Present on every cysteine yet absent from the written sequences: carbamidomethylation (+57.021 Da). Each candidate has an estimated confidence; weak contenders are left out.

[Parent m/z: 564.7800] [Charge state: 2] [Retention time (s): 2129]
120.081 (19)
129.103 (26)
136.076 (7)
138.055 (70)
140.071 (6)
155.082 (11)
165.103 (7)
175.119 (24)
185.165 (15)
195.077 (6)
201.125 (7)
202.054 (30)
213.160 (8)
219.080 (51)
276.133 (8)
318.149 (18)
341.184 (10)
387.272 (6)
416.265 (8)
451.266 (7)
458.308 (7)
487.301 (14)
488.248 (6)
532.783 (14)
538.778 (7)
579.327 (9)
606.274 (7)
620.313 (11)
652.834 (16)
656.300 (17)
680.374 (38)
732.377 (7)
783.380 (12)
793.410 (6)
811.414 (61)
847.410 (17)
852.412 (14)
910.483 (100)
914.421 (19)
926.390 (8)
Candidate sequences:
1. AM[Oxidation]VMTQYIR (99%)
Molecular formula: C48H81N13O14S2; Monoisotopic mass: 1127.5467 Da; Taxon: Homo sapiens; Observed mass: 1127.545 Da; Order not shown by the fragments: A1-M2, Y7-I8
Annotation:
| m/z | ion |
|---|---|
| 136.076 | imm. Y |
| 155.082 | b2-CH4SO |
| 175.119 | y1 |
| 219.080 | b2 |
| 318.149 | b3 |
| 451.266 | y3 |
| 532.783 | parent-CH4SO^2 |
| 579.327 | y4 |
| 680.374 | y5 |
| 793.410 | y6-H2O |
| 811.414 | y6 |
| 910.483 | y7 |

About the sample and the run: Organism: Homo sapiens. Ion dissociation was performed by HCD.